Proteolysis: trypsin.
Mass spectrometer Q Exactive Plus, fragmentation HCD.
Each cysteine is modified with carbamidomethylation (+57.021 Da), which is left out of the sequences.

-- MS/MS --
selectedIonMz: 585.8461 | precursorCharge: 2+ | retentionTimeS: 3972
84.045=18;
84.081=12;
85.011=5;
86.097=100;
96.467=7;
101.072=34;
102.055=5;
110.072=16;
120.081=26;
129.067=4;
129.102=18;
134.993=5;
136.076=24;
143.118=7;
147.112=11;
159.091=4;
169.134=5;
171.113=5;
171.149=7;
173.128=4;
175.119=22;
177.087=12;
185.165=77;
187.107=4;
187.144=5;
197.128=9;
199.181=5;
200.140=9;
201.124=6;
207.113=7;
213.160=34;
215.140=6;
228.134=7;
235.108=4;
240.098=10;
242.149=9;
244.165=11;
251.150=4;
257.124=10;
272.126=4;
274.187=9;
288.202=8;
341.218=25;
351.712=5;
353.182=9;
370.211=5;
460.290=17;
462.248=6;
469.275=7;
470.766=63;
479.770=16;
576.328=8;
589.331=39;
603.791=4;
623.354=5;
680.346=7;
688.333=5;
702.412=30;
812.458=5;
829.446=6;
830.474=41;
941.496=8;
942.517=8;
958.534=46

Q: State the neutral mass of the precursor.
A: 1169.678 Da, the result of (m/z minus 1.00728) times 2.

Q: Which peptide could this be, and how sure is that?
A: VIQQIESVVR - high

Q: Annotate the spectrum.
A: 84.045 [immonium E-H2O], 86.097 [immonium L/I], 101.072 [immonium Q], 102.055 [immonium E], 175.119 [y1], 185.165 [a2], 187.107 [internal SV], 213.160 [b2], 242.149 [internal IQ], 257.124 [internal QQ], 274.187 [y2], 341.218 [b3], 351.712 [y6^2], 370.211 [internal IQQ], 460.290 [y4], 469.275 [b4], 470.766 [y8-H2O^2], 479.770 [y8^2], 589.331 [y5], 702.412 [y6], 812.458 [y7-H2O], 830.474 [y7], 958.534 [y8]